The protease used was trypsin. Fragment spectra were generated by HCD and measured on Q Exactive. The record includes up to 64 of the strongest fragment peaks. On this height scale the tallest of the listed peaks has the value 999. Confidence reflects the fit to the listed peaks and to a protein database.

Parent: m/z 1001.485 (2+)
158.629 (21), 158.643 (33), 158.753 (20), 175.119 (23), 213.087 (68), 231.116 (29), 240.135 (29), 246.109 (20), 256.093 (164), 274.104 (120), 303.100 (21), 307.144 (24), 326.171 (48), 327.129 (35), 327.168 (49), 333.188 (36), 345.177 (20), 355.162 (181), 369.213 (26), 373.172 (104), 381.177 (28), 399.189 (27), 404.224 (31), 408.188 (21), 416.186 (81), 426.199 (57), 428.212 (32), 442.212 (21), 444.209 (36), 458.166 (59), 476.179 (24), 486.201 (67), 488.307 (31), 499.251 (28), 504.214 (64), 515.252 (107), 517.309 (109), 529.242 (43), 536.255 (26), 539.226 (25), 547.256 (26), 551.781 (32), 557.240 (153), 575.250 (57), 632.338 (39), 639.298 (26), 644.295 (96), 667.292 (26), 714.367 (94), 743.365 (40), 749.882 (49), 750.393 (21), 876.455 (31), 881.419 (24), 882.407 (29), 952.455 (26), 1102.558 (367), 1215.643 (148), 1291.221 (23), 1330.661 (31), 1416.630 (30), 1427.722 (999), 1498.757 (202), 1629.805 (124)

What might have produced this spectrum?
N(+0.98)GTVMAPDLPEMLDLAGTR - very high

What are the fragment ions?
1427.722: y(13)+
1102.558: y(10)+
1498.757: y(14)+
355.162: b(4)-H2O+
256.093: b(3)-H2O+
557.240: b(6)-H2O+
1215.643: y(11)+
1629.805: y(15)+
274.104: b(3)+
517.309: y(5)+
373.172: b(4)+
714.367: y(13)++
213.087: internal-PD
486.201: b(5)-H2O+
504.214: b(5)+
575.250: b(6)+
749.882: y(14)++
326.171: internal-PDL
632.338: y(6)+
333.188: y(3)+
551.781: y(10)++
404.224: y(4)+
876.455: y(8)+
1330.661: y(12)+
231.116: internal-VM
882.407: b(9)-H2O+
547.256: a(6)+
175.119: y(1)+
246.109: a(3)+
345.177: a(4)+

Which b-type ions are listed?
b3, b4, b5 and b6.

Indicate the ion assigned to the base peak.
mz=1427.722; ion=y(13)+; description=the last 13 residues (PDLPEMLDLAGTR), charge 1+

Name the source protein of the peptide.
Microtubule-associated protein 2 (Map2, P20357), residues 800 to 818.

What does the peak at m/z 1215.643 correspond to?
That's y(11)+ at m/z 1215.643, in other words the last 11 residues (LPEMLDLAGTR), charge 1+.